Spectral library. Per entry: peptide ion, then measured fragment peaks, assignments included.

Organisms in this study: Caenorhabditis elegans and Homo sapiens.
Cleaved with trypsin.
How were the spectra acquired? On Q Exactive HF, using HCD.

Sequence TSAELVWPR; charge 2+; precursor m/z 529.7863
74.0608 21 a(1)
84.0450 17 E-18 immonium
84.0814 13
86.0971 100 L/I immonium
101.0715 20
102.0555 11 E immonium
110.0716 26
116.0711 13
120.0810 24
129.1023 24
130.0868 10
131.0816 7 int SA-28
136.0760 23
143.0820 10
143.1177 18
147.1133 14
150.1029 8
157.1337 11
158.0926 8 y(1)-17
159.0765 9 int SA
159.0923 7 W immonium
161.0922 32 a(2)
171.0765 29 b(2)-18
171.1128 7
173.0921 8 int AE-28
173.1288 18
175.1191 35 y(1)
183.1488 7
185.1290 8
187.1446 11
189.0872 22 b(2)
197.1281 8
199.1806 8
201.0868 13 int AE
201.1232 28
203.0668 6
215.1392 9 int EL-28
231.0617 11
241.1909 67
242.1130 22 b(3)-18
243.1343 7 int EL
244.0931 19
244.1660 6
246.1564 8
255.1452 19 y(2)-17
269.1853 21
272.1718 29 y(2)
288.2041 19
312.1552 7
314.1713 7 int AEL
319.2059 6
346.0867 11
384.2139 24
441.2238 9 y(3)-17
458.2516 29 y(3)
557.3206 27 y(4)
613.3661 16
617.3252 8
664.3253 10
670.4034 32 y(5)
745.3825 8
799.4457 21 y(6)
870.4883 28 y(7)
957.5129 8 y(8)
Probability: 0.99

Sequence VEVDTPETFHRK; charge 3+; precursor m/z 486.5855
101.0715 5
102.0555 20 E immonium
110.0717 18 H immonium
120.0810 16 F immonium
129.1025 54 y(1)-18
130.0866 12 y(1)-17
131.1181 8
136.0757 13
143.0815 6
144.0662 6
147.1129 25 y(1)
157.0972 18
157.1335 5
169.0977 7
169.1335 5
171.0766 5
173.1284 6
175.1191 21
183.1131 23
185.1648 9
187.1081 13 int VD-28
189.0870 14 int DT-28
199.1082 15 int TP
199.1806 33
200.1397 8
201.1235 100 a(2)
204.1348 5
211.1077 14 b(2)-18
215.1028 25 int VD
217.0818 13 int DT
225.1225 5
227.1028 15 int PE
227.1751 7
228.1343 44
229.1183 51 b(2)
242.1495 6
260.1969 25
288.2027 19
303.2136 9 y(2)
316.1519 5 int VDT
326.1335 9
328.1505 7 int TPE
341.2200 6
374.2404 10
393.6970 7
427.1795 5
440.2760 11 y(3)
448.7411 7 y(7)-18^2
457.7459 66 y(7)^2
499.2678 6 y(8)-18^2
508.2702 19 y(8)^2
556.7786 8 y(9)-18^2
565.7859 8 y(9)^2
587.3414 13 y(4)
615.3186 6 y(10)^2
688.3904 23 y(5)
729.3661 6
730.3730 15
746.3746 23
786.3895 10
817.4345 13 y(6)
914.4853 46 y(7)
1015.5344 7 y(8)
1130.5580 10 y(9)
Probability: 0.99

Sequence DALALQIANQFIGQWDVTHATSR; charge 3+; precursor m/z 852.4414
185.1289 18 int AL
186.0869 6 int AN
187.0715 33 b(2)
197.1286 5
214.1553 9 int LQ-28
233.1649 4
242.1500 24 int LQ
243.1086 17 int NQ
255.1332 6
256.1661 4 int ALA
262.1503 5 y(2)
272.1599 10 a(3)
284.1609 8
297.1189 4
299.1717 5 int IAN
300.1552 100 b(3)
313.1869 16 int ALQ
314.1461 15 int ANQ
343.1976 4 a(4)
355.2335 5 int LQI
363.1989 14 y(3)
371.1923 68 b(4)
390.1771 11 int NQF
426.2712 5 int LALQ
427.2283 7 int QIAN
434.2353 20 y(4)
439.2534 5
444.1872 4
456.2810 5 a(5)
461.2136 12 int ANQF
482.2251 4
484.2781 13 b(5)
499.2472 4
536.7644 4 y(9)^2
538.2632 8
557.2746 4
571.2945 20 y(5)
574.3004 9
612.3376 7 b(6)
629.3020 11 y(11)^2
672.3428 25 y(6)
685.3362 9
759.3793 6 y(13)^2
771.4145 26 y(7)
772.4077 5
814.8862 6
815.4127 5
886.4380 20 y(8)
899.5327 13
915.9463 9 y(16)^2
972.4865 5 y(17)^2
1012.6227 5
1028.0118 8 y(18)-17^2
1072.5175 31 y(9)
1200.5754 9 y(10)
1240.5579 7
1257.5958 81 y(11)
1370.6812 30 y(12)
1517.7551 18 y(13)
1519.7279 5
1645.7931 4
1759.8419 6 y(15)
1760.8188 4
1830.8696 5
Probability: 0.99